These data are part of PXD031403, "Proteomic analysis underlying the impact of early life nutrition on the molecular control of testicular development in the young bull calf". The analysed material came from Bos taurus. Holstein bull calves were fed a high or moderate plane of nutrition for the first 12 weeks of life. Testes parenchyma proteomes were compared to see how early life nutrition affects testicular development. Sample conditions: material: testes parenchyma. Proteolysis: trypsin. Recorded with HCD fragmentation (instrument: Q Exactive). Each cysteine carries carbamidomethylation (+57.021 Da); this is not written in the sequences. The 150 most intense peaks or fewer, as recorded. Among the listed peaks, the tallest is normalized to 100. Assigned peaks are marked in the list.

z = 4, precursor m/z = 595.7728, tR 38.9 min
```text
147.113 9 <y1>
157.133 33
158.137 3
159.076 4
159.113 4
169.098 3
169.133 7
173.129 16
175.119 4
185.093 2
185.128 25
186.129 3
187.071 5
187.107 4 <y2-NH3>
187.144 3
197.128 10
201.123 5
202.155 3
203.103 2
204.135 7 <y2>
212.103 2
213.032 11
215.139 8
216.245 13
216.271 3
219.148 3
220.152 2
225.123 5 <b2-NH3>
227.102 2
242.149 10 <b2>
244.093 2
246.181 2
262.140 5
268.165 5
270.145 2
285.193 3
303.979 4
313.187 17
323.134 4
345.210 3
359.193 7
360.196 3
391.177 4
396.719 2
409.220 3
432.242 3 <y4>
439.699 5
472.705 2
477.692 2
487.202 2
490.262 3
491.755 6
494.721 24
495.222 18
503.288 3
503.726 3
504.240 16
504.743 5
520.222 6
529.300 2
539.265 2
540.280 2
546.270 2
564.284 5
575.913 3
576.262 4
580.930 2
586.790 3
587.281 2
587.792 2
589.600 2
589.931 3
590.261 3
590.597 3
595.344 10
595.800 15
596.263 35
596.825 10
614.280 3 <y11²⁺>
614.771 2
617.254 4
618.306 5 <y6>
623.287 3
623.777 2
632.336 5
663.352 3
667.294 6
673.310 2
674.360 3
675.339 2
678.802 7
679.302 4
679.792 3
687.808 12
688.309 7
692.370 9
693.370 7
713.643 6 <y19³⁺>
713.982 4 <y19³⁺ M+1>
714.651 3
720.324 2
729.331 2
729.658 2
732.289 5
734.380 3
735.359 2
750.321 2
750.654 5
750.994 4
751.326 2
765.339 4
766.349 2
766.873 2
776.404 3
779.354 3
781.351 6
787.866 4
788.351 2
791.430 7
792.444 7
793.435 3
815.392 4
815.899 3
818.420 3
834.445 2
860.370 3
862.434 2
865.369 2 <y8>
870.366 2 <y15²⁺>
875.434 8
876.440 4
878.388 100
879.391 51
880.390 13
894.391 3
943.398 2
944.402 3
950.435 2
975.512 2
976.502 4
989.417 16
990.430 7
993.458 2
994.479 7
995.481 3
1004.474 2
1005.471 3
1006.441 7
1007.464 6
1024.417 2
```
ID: LQNGDLDHM(ox)IPQHCSGELDGK (probable)
Formula: C97H154N30O36S2
Monoisotopic mass: 2379.0583 Da
Error: +1.6 ppm
Protein's organism: Bos taurus
Precursor neutral mass: 2379.062 Da
Residues the ladder does not order: L1-Q2, N3-L6, D7-I10, P11-H13, C14-S15, G16-E17, L18-D19